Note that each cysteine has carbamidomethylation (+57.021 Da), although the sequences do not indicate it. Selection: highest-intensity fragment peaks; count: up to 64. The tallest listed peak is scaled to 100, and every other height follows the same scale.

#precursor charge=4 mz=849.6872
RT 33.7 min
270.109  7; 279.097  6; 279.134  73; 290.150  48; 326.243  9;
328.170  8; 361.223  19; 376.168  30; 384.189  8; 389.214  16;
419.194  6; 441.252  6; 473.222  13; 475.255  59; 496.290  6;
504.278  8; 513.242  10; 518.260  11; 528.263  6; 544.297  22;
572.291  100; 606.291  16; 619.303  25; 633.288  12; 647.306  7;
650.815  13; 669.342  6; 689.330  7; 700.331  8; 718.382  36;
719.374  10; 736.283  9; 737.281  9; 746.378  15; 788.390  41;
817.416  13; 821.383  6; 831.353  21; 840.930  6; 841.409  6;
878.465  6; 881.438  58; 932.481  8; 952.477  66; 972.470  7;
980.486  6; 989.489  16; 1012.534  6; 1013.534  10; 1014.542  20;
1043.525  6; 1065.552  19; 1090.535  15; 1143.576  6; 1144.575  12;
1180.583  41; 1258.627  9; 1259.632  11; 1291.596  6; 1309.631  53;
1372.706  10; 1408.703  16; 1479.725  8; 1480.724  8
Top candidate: RGDSSVSVPSAQEVLQPGDVLALTGTQDAVEAAK 0.90
Modified residues: none
Elemental formula: C143H239N41O54
Calculated mass: 3394.7216 Da
Precursor error: -0.6 ppm
Backbone bonds with an ion: 10 of 33
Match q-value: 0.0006
Residues whose order the peaks leave open: R1-S7, P9-S10, Q12-E13, L15-Q16, P17-L23, T26-K34
Marked peaks:
788.39,b8
989.49,y10
1090.54,y11
650.82,b13++
1144.58,b23-H2O++
1480.72,b30-H2O++
700.33,b14++
932.48,y9
972.47,b10
689.33,b7
878.47,y18++
1043.53,b11

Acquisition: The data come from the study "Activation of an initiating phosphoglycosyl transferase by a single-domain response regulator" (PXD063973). The material is from Myxococcus xanthus DK 1622. Experimental condition: strain: DK1622 background; material: cells. Proteolysis was carried out with trypsin. Which instrument and fragmentation? Orbitrap Exploris 480 and HCD.